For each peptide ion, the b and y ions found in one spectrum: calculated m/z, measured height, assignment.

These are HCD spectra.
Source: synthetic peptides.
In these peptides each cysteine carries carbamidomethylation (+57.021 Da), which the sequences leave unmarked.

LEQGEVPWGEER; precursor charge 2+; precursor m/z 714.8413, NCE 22
175.119 , 0.017 (y1+) / 243.134 , 0.112 (b2+) / 304.162 , 0.037 (y2+) / 371.193 , 0.109 (b3+) / 387.182 , 0.042 (y6++) / 428.214 , 0.031 (b4+) /
433.204 , 0.010 (y3+) / 490.226 , 0.059 (y4+) / 557.257 , 0.116 (b5+) / 593.778 , 0.345 (y10++) / 656.325 , 0.318 (b6+) / 658.299 , 0.035 (y11++) /
676.305 , 0.034 (y5+) / 753.378 , 0.011 (b7+) / 773.358 , 1.000 (y6+) / 872.426 , 0.190 (y7+) / 939.457 , 0.024 (b8+) / 1001.469 , 0.049 (y8+) /
1058.490 , 0.226 (y9+) / 1125.521 , 0.011 (b10+) / 1186.549 , 0.083 (y10+) / 1254.564 , 0.004 (b11+)

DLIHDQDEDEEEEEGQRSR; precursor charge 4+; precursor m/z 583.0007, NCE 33
175.119 , 0.085 (y1+) / 229.118 , 0.227 (b2+) / 240.134 , 0.011 (b4++) / 262.151 , 0.048 (y2+) / 302.170 , 0.202 (y5++) / 342.202 , 0.011 (b3+) /
366.691 , 0.191 (y6++) / 419.190 , 0.046 (b7++) / 431.212 , 0.385 (y7++) / 479.261 , 0.108 (b4+) / 495.734 , 0.746 (y8++) / 560.255 , 0.988 (y9++) /
594.288 , 0.120 (b5+) / 603.332 , 0.045 (y5+) / 624.776 , 0.757 (y10++) / 663.267 , 0.338 (y16+++) / 682.290 , 1.000 (y11++) / 700.962 , 0.158 (y17+++) /
722.347 , 0.103 (b6+) / 746.811 , 0.155 (y12++) / 804.324 , 0.123 (y13++) / 837.374 , 0.321 (b7+) / 861.417 , 0.013 (y7+) / 868.354 , 0.052 (y14++) /
925.867 , 0.250 (y15++) / 966.416 , 0.103 (b8+) / 1081.443 , 0.139 (b9+) / 1210.486 , 0.032 (b10+)

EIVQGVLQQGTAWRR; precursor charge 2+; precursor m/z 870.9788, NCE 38
175.119 , 0.794 (y1+) / 243.134 , 1.000 (b2+) / 342.202 , 0.170 (b3+) / 437.736 , 0.042 (y7++) / 501.765 , 0.036 (y8++) / 517.299 , 0.031 (y3+) /
527.282 , 0.203 (b5+) / 558.307 , 0.087 (y9++) / 588.336 , 0.074 (y4+) / 607.841 , 0.046 (y10++) / 626.351 , 0.116 (b6+) / 636.352 , 0.201 (y11++) /
700.381 , 0.227 (y12++) / 739.435 , 0.033 (b7+) / 746.406 , 0.093 (y6+) / 749.916 , 0.360 (y13++) / 806.458 , 0.238 (y14++) / 874.464 , 0.076 (y7+) /
1002.523 , 0.056 (y8+) / 1115.607 , 0.224 (y9+) / 1153.621 , 0.113 (b11+) / 1214.675 , 0.033 (y10+) / 1224.658 , 0.043 (b12+) / 1271.697 , 0.156 (y11+) /
1399.755 , 0.086 (y12+) / 1498.824 , 0.062 (y13+) / 1566.839 , 0.145 (b14+)

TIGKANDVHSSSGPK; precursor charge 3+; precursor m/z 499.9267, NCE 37
147.113 , 0.198 (y1+) / 215.139 , 0.198 (b2+) / 244.166 , 0.395 (y2+) / 301.187 , 0.121 (y3+) / 350.175 , 0.228 (y7++) / 399.709 , 0.170 (y8++) /
514.244 , 0.129 (y10++) / 549.762 , 0.405 (y11++) / 562.283 , 1.000 (y6+) / 642.321 , 0.522 (y13++) / 699.342 , 0.869 (y7+) / 798.410 , 0.186 (y8+) /
913.437 , 0.152 (y9+) / 1027.480 , 0.201 (y10+) / 1098.517 , 0.180 (y11+)

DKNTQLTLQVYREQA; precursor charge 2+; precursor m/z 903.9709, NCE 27
218.114 , 0.042 (y2+) / 244.129 , 0.463 (b2+) / 347.156 , 0.065 (y3+) / 358.172 , 0.335 (b3+) / 459.220 , 0.215 (b4+) / 503.257 , 0.483 (y4+) /
587.278 , 0.203 (b5+) / 666.321 , 0.748 (y5+) / 700.362 , 0.361 (b6+) / 730.896 , 0.126 (b12++) / 765.389 , 0.580 (y6+) / 795.418 , 0.215 (b13++) /
801.410 , 0.199 (b7+) / 846.457 , 0.457 (y14++) / 859.447 , 0.551 (b14++) / 893.448 , 0.843 (y7+) / 914.494 , 0.204 (b8+) / 1006.532 , 0.602 (y8+) /
1042.553 , 0.150 (b9+) / 1107.579 , 1.000 (y9+) / 1141.621 , 0.158 (b10+) / 1220.663 , 0.546 (y10+) / 1304.684 , 0.048 (b11+) / 1348.722 , 0.217 (y11+) /
1449.770 , 0.128 (y12+)

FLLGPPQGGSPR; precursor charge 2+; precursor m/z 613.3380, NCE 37
175.119 , 0.033 (y1+) / 261.160 , 0.586 (b2+) / 272.172 , 0.085 (y2+) / 301.156 , 0.013 (y6++) / 349.683 , 0.392 (y7++) / 359.204 , 0.022 (y3+) /
374.244 , 0.019 (b3+) / 398.209 , 1.000 (y8++) / 416.225 , 0.044 (y4+) / 426.720 , 0.042 (y9++) / 431.265 , 0.025 (b4+) / 473.247 , 0.234 (y5+) /
528.318 , 0.002 (b5+) / 601.305 , 0.142 (y6+) / 698.358 , 0.706 (y7+) / 795.411 , 0.539 (y8+) / 852.432 , 0.944 (y9+) / 965.516 , 0.490 (y10+) /
1051.557 , 0.002 (b11+) / 1078.600 , 0.021 (y11+)